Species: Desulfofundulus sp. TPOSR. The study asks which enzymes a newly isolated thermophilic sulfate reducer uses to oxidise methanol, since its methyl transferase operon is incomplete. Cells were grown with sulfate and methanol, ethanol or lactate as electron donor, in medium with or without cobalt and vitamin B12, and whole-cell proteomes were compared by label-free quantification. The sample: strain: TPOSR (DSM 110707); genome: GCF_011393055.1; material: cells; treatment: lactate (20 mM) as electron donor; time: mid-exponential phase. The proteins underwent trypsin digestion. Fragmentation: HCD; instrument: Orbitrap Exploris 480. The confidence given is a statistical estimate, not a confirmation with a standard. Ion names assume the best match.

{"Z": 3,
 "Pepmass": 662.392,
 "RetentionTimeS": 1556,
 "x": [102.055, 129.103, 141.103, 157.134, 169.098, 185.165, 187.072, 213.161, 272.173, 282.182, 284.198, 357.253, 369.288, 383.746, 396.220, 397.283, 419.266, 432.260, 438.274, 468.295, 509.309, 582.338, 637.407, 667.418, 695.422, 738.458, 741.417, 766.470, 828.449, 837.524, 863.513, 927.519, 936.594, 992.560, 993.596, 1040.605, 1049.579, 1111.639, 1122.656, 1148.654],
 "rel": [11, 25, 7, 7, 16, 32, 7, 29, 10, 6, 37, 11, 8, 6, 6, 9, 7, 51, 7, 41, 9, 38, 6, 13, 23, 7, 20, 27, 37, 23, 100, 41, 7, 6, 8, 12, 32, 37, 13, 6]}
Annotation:
102.055 immonium E
141.103 internal PA-CO
169.098 internal PA
187.072 internal GE
272.173 y2+
282.182 internal PAI
284.198 internal LAV
383.746 b8++
419.266 b9++
432.260 y8++
438.274 internal PGLAV
468.295 y4+
509.309 internal PGLAVA
582.338 y5+
667.418 b7+
695.422 y6+
837.524 b9+
863.513 y8+
936.594 b10+
992.560 y9+
1049.579 y10+
1122.656 b12+
1148.654 y11+
Sequence: VTKPGLAVAVGEPAINPVPR [0.99]
Mods: none | Elemental formula: C90H153N25O25 | Monoisotopic mass: 1984.1469 Da | Bond coverage: 10 of 19